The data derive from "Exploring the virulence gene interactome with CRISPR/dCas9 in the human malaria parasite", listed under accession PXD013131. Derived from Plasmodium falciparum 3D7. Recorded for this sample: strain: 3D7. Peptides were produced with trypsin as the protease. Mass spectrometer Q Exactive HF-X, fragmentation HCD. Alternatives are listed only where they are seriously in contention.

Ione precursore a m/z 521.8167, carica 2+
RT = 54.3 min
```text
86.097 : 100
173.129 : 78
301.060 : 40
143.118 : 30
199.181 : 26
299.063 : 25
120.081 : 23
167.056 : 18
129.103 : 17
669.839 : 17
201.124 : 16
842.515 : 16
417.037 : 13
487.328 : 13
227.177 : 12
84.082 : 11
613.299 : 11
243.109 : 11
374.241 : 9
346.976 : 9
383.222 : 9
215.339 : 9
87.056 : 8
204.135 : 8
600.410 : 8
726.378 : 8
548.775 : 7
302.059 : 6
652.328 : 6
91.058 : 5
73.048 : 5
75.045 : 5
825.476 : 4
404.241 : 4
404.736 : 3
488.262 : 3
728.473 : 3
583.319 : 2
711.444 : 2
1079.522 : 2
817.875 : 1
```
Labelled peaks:
- imm. K-NH3, 84.08
- imm. L/I, 86.10
- imm. N, 87.06
- y1-H2O, 129.10
- a2, 173.13
- int LI-CO, 199.18
- b2, 201.12
- int LI, 227.18
- int NQ, 243.11
- y3, 374.24
- y4, 487.33
- y5, 600.41
- y6-NH3, 711.44
- y6, 728.47
- y7, 842.52
Peptide call: SINQLINIK 99%
Monoisotopic mass: 1041.6182 Da
Precursor error: +0.6 ppm
Backbone bonds with an ion: 5 of 8
Protein: SUMO-activating enzyme subunit 1 (PF3D7_1144500, Q8IHS2)
Order not shown by the fragments: S1-I2, N7-K9